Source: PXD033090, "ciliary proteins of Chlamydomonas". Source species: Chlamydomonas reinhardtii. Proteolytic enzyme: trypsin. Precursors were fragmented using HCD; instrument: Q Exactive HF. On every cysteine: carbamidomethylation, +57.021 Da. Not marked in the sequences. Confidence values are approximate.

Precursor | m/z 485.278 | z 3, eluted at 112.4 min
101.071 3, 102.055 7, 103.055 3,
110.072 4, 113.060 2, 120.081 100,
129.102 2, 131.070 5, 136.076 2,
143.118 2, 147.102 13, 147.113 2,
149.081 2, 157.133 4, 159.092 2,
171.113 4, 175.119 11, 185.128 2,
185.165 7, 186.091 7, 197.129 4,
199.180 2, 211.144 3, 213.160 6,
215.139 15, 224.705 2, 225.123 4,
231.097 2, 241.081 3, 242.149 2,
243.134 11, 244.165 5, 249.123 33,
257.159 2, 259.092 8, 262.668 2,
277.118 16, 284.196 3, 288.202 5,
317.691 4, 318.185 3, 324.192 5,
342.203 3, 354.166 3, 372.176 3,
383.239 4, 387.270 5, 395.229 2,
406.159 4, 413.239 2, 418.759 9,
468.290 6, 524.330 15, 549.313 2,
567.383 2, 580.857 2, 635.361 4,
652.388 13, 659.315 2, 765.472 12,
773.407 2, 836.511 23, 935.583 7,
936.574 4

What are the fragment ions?
175.119 y1
288.202 y2
387.270 y3
524.330 y4
262.668 y4++
652.388 y5
765.472 y6
383.239 y6++
836.511 y7
418.759 y7++
935.583 y8
468.290 y8++
277.118 b2
406.159 b3
635.361 y5-NH3
318.185 y5-NH3++
249.123 a2
143.118 internal-VA-CO
157.133 internal-AL-CO
171.113 internal-VA
185.128 internal-AL
185.165 internal-LV-CO
213.160 internal-LV
215.139 internal-EL-CO
225.123 internal-EL-H2O
231.097 internal-EE-CO
241.081 internal-EE-H2O
242.149 internal-LQ
243.134 internal-EL
259.092 internal-EE
284.196 internal-LVA
324.192 internal-ELV-H2O
342.203 internal-ELV
354.166 internal-EEL-H2O
372.176 internal-EEL
413.239 internal-ELVA
101.071 imm(Q)
102.055 imm(E)
110.072 imm(H)
120.081 imm(F)

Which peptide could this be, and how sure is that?
FEELVALQHVLR
Confidence in the match: high

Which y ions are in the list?
y1, y2, y3, y4, y5, y6, y7 and y8.

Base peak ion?
You are looking at imm(F) at m/z 120.081, which corresponds to the immonium ion of phenylalanine.

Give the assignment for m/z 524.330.
You are looking at y4 at m/z 524.330, which corresponds to the last 4 residues (HVLR), charge 1+.